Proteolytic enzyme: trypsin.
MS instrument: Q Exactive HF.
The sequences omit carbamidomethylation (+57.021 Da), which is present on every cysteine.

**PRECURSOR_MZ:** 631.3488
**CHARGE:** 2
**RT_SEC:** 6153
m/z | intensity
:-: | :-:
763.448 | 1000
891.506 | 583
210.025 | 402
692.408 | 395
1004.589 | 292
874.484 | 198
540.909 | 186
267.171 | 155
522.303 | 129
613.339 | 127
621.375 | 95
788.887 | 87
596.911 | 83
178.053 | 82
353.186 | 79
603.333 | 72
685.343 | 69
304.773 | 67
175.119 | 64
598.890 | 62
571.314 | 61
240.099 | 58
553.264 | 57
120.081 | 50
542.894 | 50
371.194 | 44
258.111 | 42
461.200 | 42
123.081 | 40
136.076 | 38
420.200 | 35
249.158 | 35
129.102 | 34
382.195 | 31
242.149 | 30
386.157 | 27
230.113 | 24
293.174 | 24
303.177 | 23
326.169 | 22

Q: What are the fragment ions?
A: y7 763.45; y8 891.51; y6 692.41; y9 1004.59; y8-NH3 874.48; y4 522.30; y5 621.38; b3-H2O 353.19; y1 175.12; b2-H2O 240.10; b5-NH3 553.26; imm(F) 120.08; b3 371.19; b2 258.11; int(LQ) 242.15; a2 230.11

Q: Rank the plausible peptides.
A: QELQAAVSFLR (near certain)

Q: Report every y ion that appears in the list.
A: y1, y4, y5, y6, y7, y8 and y9.

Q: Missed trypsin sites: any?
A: None.

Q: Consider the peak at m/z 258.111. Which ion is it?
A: Peak m/z 258.111 -> b2: the first 2 residues (QE), charge 1+.

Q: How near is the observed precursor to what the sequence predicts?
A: Calc. m/z 631.3486, error +0.3 ppm.